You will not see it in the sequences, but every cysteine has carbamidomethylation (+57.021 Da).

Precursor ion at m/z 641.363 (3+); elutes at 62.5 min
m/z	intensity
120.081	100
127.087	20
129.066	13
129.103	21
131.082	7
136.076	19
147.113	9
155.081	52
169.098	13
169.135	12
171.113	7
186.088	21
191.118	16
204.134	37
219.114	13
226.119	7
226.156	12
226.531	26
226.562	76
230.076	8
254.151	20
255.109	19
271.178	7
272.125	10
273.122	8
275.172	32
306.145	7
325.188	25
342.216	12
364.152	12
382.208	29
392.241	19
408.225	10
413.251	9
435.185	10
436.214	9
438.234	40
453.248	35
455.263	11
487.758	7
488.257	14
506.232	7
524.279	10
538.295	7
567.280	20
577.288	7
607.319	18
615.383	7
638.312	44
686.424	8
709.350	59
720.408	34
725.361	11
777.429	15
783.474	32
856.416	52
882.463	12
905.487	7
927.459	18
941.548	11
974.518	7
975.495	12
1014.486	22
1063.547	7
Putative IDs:
#1 LGANVVVNDVSAPAAQAVVK, probability 0.90
Calculated mass: 1921.0633 Da; Measured neutral mass: 1921.067 Da; Residues the ladder does not order: L1-G2, A3-V5, V6-D9, S11-A12, A15-V19
Peaks accounted for:
m/z 129.103: y1-H2O
m/z 147.113: y1
m/z 171.113: b2
m/z 392.241: y8²⁺
m/z 438.234: b5-NH3
m/z 455.263: b5
m/z 615.383: y6
m/z 686.424: y7
m/z 783.474: y8
m/z 882.463: b9
m/z 941.548: y10

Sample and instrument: Derived from Fomitopsis pinicola. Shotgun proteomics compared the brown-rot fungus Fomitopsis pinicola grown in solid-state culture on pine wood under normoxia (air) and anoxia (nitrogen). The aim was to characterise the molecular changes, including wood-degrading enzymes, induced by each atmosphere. Protein digestion was performed with trypsin. The peptides were measured on Orbitrap Exploris 480.